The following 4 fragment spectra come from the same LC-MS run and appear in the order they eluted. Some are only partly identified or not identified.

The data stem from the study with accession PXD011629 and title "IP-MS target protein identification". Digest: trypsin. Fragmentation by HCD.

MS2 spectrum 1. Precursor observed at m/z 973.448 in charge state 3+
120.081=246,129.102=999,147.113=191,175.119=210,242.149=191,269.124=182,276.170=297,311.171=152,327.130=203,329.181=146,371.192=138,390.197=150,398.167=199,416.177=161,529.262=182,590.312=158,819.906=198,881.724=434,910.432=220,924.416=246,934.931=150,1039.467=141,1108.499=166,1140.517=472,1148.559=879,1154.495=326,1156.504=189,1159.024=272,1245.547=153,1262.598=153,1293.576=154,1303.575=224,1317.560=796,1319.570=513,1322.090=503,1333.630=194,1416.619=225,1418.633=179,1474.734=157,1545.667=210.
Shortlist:
#1 FKGPGDTSNFDDYEEEEIRVSINEK: 90%
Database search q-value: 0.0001
Fragment annotation:
imm. F	120.081
y1-H2O	129.102
y1	147.113
b2	276.170
int GPGD	327.130
y3	390.197
y5	590.312
y23+++	881.724
y18++	1108.499
b20-NH3++	1156.504
y19++	1159.024
y22++	1293.576
b23++	1322.090
y12	1474.734

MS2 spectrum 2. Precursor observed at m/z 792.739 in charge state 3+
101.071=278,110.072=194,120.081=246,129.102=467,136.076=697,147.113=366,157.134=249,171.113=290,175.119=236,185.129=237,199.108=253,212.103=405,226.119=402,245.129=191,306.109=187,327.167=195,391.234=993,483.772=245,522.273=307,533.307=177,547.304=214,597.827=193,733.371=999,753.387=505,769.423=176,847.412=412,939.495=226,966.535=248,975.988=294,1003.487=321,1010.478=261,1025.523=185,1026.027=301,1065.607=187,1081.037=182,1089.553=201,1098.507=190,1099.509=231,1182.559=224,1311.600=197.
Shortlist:
#1 TPQVGDRVLVEATYNPNMPFK: 99%
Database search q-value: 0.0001
Fragment annotation:
imm. Q	101.071
imm. F	120.081
y1-H2O	129.102
imm. Y	136.076
y1	147.113
a2	171.113
b2	199.108
int NP	212.103
int PQ	226.119
int PF	245.129
b3	327.167
y3	391.234
b9++	483.772
y4	522.273
b10++	533.307
b11++	597.827
y6	733.371
y7	847.412
b9	966.535
y17++	975.988
y8	1010.478
y18++	1025.523
y18++ iso1	1026.027
b10	1065.607
y19-NH3++	1081.037
y19++	1089.553
y10	1182.559
y11	1311.600

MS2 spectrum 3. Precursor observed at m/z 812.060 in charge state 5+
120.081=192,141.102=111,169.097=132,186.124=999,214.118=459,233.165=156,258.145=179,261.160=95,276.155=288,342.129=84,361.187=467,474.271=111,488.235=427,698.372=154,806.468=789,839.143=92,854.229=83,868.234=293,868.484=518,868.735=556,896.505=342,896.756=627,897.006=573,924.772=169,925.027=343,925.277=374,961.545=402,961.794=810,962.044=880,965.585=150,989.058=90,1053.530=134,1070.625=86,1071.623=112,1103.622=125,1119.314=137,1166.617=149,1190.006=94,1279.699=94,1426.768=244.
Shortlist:
#1 NVFIIGATNRPDIIDPAILRPGRLDQLIYIPLPDEK: 60%
#2 anything else: 40%
Fragment annotation:
imm. F	120.081
a2	186.124
b2	214.118
y2-H2O	258.145
y2	276.155
int PDE	342.129
b3	361.187
b4	474.271
y4	488.235
y6	698.372
y21+++	806.468

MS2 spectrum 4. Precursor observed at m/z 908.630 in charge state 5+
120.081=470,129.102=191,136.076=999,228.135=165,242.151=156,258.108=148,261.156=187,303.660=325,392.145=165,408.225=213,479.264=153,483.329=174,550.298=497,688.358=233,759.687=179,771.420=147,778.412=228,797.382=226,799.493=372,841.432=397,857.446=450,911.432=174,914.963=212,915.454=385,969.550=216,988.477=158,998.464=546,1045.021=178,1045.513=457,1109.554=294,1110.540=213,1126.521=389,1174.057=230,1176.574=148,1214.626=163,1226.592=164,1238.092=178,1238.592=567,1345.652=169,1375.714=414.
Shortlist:
#1 KLQIQC(cam)VVEDDKVGTDM(ox)LEEQITAFEDYVQSM(ox)DVAAFNK: 90%
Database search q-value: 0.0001
Fragment annotation:
imm. F	120.081
y1-H2O	129.102
imm. Y	136.076
int VQ	228.135
int LQ	242.151
int EQ	258.108
y2	261.156
int FED	392.145
y3	408.225
y4	479.264
b4	483.329
y5	550.298
b6	771.420
b13++	778.412
b15++	857.446
y8	911.432
b16++	914.963
b8	969.550
b17++	988.477
y9	998.464
b18++	1045.021
y10	1126.521
b20++	1174.057
b21++	1238.092